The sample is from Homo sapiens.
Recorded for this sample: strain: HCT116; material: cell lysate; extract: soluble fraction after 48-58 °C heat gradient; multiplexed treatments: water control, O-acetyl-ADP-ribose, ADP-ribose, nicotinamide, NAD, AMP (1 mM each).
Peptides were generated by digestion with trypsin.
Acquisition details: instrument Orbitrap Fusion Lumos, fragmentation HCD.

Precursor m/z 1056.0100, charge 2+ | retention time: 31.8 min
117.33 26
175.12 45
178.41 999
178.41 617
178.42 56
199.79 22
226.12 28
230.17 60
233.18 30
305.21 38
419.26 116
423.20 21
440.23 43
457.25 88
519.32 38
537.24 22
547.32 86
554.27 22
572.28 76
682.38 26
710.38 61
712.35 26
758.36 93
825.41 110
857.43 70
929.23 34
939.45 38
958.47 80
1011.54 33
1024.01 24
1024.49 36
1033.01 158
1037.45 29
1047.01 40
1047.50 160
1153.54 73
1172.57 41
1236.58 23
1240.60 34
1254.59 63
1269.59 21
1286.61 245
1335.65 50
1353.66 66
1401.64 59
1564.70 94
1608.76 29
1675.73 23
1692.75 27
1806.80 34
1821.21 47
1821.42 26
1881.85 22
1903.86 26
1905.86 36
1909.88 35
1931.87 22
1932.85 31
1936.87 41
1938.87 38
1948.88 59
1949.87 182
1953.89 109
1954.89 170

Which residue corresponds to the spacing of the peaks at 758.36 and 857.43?
Subtraction gives 99.07, which matches the residue mass of valine (V) (99.07).

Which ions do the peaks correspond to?
175.12 y1
305.21 whole tag
419.26 b1
440.23 y4-NH3
457.25 y4
519.32 a2
547.32 b2
554.27 y5-H2O
572.28 y5
682.38 a3
710.38 b3
758.36 y6
825.41 b4
857.43 y7
939.45 b5
958.47 y8
1037.45 b6-NH3
1047.01 p-H2O(2+)
1047.50 p-NH3(2+)
1153.54 b7
1172.57 y10
1236.58 b8-H2O
1254.59 b8
1269.59 y11-NH3
1286.61 y11
1335.65 b9-H2O
1353.66 b9
1401.64 y12
1564.70 y13
1675.73 y14-NH3
1692.75 y14

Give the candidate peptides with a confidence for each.
1. [TMTpro]-NQYDNDVTVWS[Formyl]PQGR, probable

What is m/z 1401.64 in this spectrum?
m/z: 1401.64 | Ion: y12 | Description: the last 12 residues (DNDVTVWSPQGR), charge 1+